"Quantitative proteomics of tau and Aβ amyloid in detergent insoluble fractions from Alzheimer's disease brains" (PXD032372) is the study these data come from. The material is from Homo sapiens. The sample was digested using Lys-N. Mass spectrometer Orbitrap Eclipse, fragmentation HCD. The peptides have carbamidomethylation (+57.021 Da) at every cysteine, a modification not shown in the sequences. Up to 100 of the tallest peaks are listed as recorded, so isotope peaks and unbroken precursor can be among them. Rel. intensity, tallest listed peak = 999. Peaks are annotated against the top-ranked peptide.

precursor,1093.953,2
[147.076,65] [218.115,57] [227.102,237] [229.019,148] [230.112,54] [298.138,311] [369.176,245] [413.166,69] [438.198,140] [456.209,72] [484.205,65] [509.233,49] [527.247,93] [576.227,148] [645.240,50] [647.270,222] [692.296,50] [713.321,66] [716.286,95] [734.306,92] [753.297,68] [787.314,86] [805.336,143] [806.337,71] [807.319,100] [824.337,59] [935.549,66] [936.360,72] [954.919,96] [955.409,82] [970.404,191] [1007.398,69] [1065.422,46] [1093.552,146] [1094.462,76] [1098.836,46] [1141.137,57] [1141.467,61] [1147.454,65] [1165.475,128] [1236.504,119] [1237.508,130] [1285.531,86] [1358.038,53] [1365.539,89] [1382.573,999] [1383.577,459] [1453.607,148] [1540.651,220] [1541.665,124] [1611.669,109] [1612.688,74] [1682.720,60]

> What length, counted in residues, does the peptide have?
Peptide length = 22 residues.

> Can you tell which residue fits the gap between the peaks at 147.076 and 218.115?
The separation is 71.039, consistent with alanine (A) at residue mass 71.037.

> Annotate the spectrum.
  1382.573 y14
  1383.577 y14 13C
  298.138 int. PEA
  369.176 int. PEAA
  227.102 int. PE
  647.270 b6
  1540.651 y16
  970.404 y9
  1453.607 y15
  576.227 b5
  805.336 b8
  1541.665 y16 13C
  1611.669 b16
  954.919 y20^2+
  716.286 b7-H2O
  527.247 int. PEAASA
  734.306 b7
  1365.539 y14-NH3
  787.314 b8-H2O
  1285.531 y13
  456.209 int. PEAAS
  806.337 b8 13C
  413.166 int. DPEA
  713.321 y7
  147.076 y1
  1141.467 y11
  1682.720 y18
  218.115 y2
  230.112 int. AAS

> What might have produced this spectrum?
YDPEAASAPGSGNPCHEASAAQ
P(correct): 0.99

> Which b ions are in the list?
b5, b6, b7, b8 and b16.

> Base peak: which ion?
m/z 1382.573 = y14; the last 14 residues (PGSGNPCHEASAAQ), charge 1+.

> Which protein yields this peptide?
Dermcidin (DCD, P81605), residues 20 to 41.

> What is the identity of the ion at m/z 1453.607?
Peak at m/z 1453.607, assigned y15: the last 15 residues (APGSGNPCHEASAAQ), charge 1+.